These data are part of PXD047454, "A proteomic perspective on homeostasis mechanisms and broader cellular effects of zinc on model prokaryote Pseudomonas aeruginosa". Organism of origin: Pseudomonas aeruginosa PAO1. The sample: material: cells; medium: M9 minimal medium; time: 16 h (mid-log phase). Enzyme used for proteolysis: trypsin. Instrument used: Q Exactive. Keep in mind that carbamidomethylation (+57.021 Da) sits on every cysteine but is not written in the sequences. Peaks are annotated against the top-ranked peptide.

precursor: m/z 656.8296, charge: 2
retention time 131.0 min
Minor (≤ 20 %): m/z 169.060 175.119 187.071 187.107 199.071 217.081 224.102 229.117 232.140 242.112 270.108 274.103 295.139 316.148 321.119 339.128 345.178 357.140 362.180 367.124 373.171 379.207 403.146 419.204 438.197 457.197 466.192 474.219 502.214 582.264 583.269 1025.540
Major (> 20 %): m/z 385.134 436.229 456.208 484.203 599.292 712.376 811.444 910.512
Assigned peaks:
811.444 y7
712.376 y6
599.292 y5
385.134 b4-18
436.229 y4
484.203 b5-18
910.512 y8
1025.540 y9
270.108 b3-18
403.146 b4
502.214 b5
175.119 y1
583.269 b6-18
169.060 b2-18
187.071 b2
474.219 a5
232.140 y2
379.207 y3
582.264 y5-17
419.204 y4-17
274.103 internal-GTD
217.081 internal-TD
362.180 y3-17
373.171 internal-GTDV
316.148 internal-TDV
199.071 internal-TD-18
Best hit: EGTDVVLYGFGR
Certainty: very high
Molecular formula: C59H89N15O19 | Mass error: -1.0 ppm | Bonds covered: 10 of 11 | Source protein: Glyceraldehyde-3-phosphate dehydrogenase-like protein (gap2, Q02PG5) | Position in protein: 109-120 | Observed mass: 1311.645 Da | Order taken from the database: E1-G2